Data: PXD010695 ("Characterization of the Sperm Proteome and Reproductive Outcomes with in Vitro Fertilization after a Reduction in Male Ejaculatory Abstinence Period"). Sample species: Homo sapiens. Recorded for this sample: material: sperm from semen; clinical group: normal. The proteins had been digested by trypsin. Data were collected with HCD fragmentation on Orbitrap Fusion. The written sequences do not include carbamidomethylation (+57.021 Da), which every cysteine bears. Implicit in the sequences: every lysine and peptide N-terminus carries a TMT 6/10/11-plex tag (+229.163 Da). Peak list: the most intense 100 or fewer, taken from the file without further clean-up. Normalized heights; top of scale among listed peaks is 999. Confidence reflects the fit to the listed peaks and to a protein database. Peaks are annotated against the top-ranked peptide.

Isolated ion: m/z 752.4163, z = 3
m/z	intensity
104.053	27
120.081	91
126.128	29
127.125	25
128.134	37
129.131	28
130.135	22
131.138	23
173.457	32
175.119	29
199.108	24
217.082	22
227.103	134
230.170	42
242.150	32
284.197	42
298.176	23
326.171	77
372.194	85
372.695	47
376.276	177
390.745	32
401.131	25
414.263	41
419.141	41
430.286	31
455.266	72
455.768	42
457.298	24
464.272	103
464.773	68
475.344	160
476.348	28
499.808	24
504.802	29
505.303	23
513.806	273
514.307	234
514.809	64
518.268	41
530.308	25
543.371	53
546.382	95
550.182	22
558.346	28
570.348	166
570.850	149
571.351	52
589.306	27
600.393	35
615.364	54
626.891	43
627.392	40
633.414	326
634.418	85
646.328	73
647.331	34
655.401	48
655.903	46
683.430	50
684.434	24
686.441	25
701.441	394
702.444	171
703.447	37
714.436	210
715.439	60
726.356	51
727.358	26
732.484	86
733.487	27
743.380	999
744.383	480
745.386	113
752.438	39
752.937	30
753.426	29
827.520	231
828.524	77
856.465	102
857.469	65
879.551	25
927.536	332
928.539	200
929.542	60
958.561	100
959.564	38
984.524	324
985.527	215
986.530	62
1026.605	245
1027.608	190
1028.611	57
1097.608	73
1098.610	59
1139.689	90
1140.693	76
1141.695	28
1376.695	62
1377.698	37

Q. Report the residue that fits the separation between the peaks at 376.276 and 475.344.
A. That is a gap of 99.068, so it matches valine (V) (residue mass 99.068).

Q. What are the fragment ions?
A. M immonium (104.053), F immonium (120.081), reporter ion (126.128), reporter ion (127.125), reporter ion (128.134), reporter ion (129.131), reporter ion (130.135), reporter ion (131.138), tag ion (230.170), y(1) (376.276), int TDSD (419.141), b(2) (457.298), y(2) (475.344), y(2) 13C (476.348), y(3) (546.382), b(3) (558.346), b(4) (615.364), y(4) (633.414), y(4) 13C (634.418), a(5) (686.441), b(5) (714.436), b(5) 13C (715.439), y(5) (732.484), y(5) 13C (733.487), b(6) (827.520), b(6) 13C (828.524), y(6) (879.551), b(7) (958.561), b(7) 13C (959.564), b(11) (1376.695), b(11) 13C (1377.698)

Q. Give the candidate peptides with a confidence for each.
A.
1. NITGVLMTDSDFVSAVK [high, 99%]

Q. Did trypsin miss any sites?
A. None.

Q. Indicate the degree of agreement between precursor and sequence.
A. The calculated m/z equals 752.4168; accordingly, the error equals -0.6 ppm.

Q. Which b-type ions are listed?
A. b2, b3, b4, b5, b6, b7 and b11.

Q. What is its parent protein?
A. A-kinase anchor protein 4 (AKAP4, Q5JQC9), residues 392 to 408.